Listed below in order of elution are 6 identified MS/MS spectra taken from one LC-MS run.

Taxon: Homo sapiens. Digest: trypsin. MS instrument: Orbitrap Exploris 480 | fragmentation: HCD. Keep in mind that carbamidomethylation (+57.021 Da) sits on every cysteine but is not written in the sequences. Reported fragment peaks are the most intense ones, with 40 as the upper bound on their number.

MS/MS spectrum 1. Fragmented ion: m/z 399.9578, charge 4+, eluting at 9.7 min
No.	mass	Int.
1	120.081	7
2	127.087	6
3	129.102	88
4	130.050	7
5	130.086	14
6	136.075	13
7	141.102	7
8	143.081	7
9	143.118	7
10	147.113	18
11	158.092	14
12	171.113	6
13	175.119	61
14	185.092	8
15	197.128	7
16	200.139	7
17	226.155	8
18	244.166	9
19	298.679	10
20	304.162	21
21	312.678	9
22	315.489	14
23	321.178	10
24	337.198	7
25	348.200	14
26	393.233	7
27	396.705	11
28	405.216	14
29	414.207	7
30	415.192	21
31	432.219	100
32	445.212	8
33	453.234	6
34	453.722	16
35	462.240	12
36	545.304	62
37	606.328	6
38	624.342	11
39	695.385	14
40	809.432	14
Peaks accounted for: {"175.119": "y1 +R", "304.162": "y2 +E", "432.219": "y3 +Q", "545.304": "y4 +I", "200.139": "b2 +KA", "337.198": "b3 +H", "624.342": "b6 +TSV", "312.678": "b6++", "695.385": "b7 +A", "348.200": "b7++", "809.432": "b8 +N", "405.216": "b8++", "462.240": "b9++ +N", "158.092": "y1-NH3", "414.207": "y3-H2O", "415.192": "y3-NH3", "606.328": "b6-H2O", "396.705": "b8-NH3++", "453.234": "b9-H2O++", "453.722": "b9-NH3++", "143.118": "internal VA-CO", "171.113": "internal VA"}
Hits:
- KAHTSVANNEIQER | 0.99
Chemical formula: C65H109N23O24
Monoisotopic mass: 1595.8016 Da
Matched intensity: 64%
Backbone bonds with an ion: 10 of 13
From protein: Uncharacterized protein NKAPD1 (NKAPD1, Q6ZUT1)
Species: Homo sapiens
Measured neutral mass: 1595.802 Da

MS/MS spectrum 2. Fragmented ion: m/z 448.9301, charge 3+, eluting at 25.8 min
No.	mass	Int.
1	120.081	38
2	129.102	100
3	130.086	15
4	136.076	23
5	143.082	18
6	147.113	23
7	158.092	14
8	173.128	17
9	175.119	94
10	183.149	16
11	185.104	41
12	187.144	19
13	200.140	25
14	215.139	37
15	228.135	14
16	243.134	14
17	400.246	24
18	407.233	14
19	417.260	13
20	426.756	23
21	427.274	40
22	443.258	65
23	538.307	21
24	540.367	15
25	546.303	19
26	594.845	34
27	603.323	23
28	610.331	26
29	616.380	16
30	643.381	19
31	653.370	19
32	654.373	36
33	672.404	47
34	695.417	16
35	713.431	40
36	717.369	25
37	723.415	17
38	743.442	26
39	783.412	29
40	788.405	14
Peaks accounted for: {"175.119": "y1 +R", "400.246": "y7++", "538.307": "y9++ +FE", "594.845": "y10++ +L", "417.260": "b3 +RLF", "546.303": "b4 +E", "603.323": "b5 +G", "717.369": "b6 +N", "788.405": "b7 +A", "158.092": "y1-NH3", "427.274": "y3-NH3", "443.258": "prec-NH3+++", "120.081": "Imm-F"}
Hits:
- RLFEGNALLRR | 0.90
Chemical formula: C59H101N21O15
Monoisotopic mass: 1343.7786 Da
Matched intensity: 38%
Backbone bonds with an ion: 8 of 10
From protein: Small ribosomal subunit protein uS4 (RPS9, P46781)
Species: Homo sapiens
Measured neutral mass: 1343.768 Da

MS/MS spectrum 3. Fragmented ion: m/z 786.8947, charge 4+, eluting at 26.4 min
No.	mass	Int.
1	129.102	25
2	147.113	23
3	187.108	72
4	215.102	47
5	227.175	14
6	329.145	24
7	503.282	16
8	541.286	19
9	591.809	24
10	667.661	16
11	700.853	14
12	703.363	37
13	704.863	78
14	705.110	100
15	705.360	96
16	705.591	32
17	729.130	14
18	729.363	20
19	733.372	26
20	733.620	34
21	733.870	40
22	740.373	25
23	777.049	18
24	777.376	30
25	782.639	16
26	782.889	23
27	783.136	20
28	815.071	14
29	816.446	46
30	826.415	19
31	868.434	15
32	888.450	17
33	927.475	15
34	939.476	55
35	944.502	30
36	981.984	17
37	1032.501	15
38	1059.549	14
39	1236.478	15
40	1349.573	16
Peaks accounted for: {"147.113": "y1 +K", "503.282": "y4 +LNE", "703.363": "y6 +AE", "816.446": "y7 +L", "944.502": "y8 +Q", "541.286": "y9++ +H", "591.809": "y10++ +T", "1059.549": "y19++", "826.415": "y22+++ +EET", "939.476": "y26+++", "704.863": "y26++++", "733.372": "y27++++ +N", "215.102": "b2 +DV", "329.145": "b3 +N", "981.984": "b19++", "1032.501": "b20++ +T", "777.049": "b22+++ +HQ", "129.102": "y1-H2O", "927.475": "y8-NH3", "187.108": "a2", "782.639": "prec-NH3++++", "705.110": "y26++++ isotope", "705.360": "y26++++ 2nd isotope", "733.620": "y27++++ isotope", "733.870": "y27++++ 2nd isotope", "777.376": "b22+++ isotope", "782.889": "prec-NH3++++ isotope", "783.136": "prec-NH3++++ 2nd isotope"}
Hits:
- DVNPGGKEETPGQRPAVTETHQLAELNEK | 0.90
Chemical formula: C132H214N40O49
Monoisotopic mass: 3143.5483 Da
Matched intensity: 82%
Backbone bonds with an ion: 11 of 28
From protein: Serine/arginine repetitive matrix protein 2 (SRRM2, Q9UQ35)
Species: Homo sapiens
Measured neutral mass: 3143.550 Da

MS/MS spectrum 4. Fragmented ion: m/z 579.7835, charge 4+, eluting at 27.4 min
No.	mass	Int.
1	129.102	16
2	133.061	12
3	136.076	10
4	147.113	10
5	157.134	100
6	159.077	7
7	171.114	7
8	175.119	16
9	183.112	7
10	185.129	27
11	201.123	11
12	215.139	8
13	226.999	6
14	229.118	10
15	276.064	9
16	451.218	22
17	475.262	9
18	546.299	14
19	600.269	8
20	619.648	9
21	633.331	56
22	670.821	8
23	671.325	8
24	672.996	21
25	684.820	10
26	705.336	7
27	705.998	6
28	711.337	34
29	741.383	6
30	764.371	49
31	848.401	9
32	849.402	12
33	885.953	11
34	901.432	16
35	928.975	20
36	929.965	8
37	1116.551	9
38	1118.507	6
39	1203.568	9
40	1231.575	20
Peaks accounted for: {"175.119": "y1 +R", "475.262": "y5", "546.299": "y6 +A", "633.331": "y7 +S", "764.371": "y8 +M", "901.432": "y9 +H", "451.218": "y9++", "928.975": "y18++", "619.648": "y18+++", "672.996": "y19+++ +C", "711.337": "y20+++ +D", "185.129": "b2 +AL", "157.134": "a2", "159.077": "internal SA", "183.112": "internal SI-H2O", "201.123": "internal SI", "229.118": "internal LD", "276.064": "internal DC"}
Hits:
- ALDCSSSIRQPSLHMSAAAASR | 0.90
Chemical formula: C93H158N32O33S2
Monoisotopic mass: 2315.1110 Da
Matched intensity: 68%
Backbone bonds with an ion: 9 of 21
From protein: Metastasis-associated protein MTA2 (MTA2, O94776)
Species: Homo sapiens
Measured neutral mass: 2315.105 Da

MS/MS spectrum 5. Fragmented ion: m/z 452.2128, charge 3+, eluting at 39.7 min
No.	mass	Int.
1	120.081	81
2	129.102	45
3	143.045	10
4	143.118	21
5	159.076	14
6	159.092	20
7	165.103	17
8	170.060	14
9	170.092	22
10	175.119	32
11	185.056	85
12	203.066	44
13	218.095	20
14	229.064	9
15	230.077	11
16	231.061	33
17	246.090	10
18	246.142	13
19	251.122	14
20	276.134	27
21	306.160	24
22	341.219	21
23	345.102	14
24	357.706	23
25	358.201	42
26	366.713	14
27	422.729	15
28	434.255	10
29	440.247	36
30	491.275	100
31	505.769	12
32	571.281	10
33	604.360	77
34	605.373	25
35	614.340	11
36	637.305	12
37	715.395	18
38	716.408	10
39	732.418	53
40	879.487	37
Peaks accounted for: {"175.119": "y1 +R", "306.160": "y2 +M", "434.255": "y3 +K", "491.275": "y4 +G", "246.142": "y4++", "604.360": "y5 +I", "732.418": "y6 +Q", "366.713": "y6++", "879.487": "y7 +F", "440.247": "y7++", "505.769": "y8++ +M", "231.061": "b2 +DD", "345.102": "b3 +N", "715.395": "y6-NH3", "358.201": "y6-NH3++", "203.066": "a2", "218.095": "internal NM-CO", "230.077": "internal DN", "246.090": "internal NM", "276.134": "internal FQ", "120.081": "Imm-F"}
Hits:
- DDNMFQIGKMR | 0.99
Chemical formula: C56H91N17O18S2
Monoisotopic mass: 1353.6169 Da
Matched intensity: 64%
Backbone bonds with an ion: 9 of 10
From protein: Activated RNA polymerase II transcriptional coactivator p15 (SUB1, P53999)
Species: Homo sapiens
Measured neutral mass: 1353.617 Da

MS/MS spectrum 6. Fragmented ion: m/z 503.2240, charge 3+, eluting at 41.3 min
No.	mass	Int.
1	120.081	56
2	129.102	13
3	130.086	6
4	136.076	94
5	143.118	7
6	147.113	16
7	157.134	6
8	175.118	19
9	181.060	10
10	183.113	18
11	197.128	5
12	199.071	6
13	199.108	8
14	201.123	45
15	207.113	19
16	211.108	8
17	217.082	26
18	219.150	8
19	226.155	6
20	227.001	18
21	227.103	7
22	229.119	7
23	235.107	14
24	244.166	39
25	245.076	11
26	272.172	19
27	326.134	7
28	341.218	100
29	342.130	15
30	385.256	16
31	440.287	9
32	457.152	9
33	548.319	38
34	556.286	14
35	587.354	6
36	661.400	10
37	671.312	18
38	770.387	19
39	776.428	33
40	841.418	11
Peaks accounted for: {"147.113": "y1 +K", "244.166": "y2 +P", "341.218": "y3 +P", "440.287": "y4 +V", "587.354": "y5 +F", "245.076": "b2 +DE", "342.130": "b3 +P", "129.102": "y1-H2O", "130.086": "y1-NH3", "226.155": "y2-H2O", "217.082": "a2", "197.128": "internal VP", "199.108": "internal EP-CO", "227.103": "internal EP", "120.081": "Imm-F", "136.076": "Imm-Y"}
Hits:
- DEPEDDGYFVPPK | 0.99
Chemical formula: C68H94N14O25
Monoisotopic mass: 1506.6515 Da
Matched intensity: 52%
Backbone bonds with an ion: 7 of 12
From protein: DNA topoisomerase 1 (TOP1, P11387)
Species: Homo sapiens
Measured neutral mass: 1506.650 Da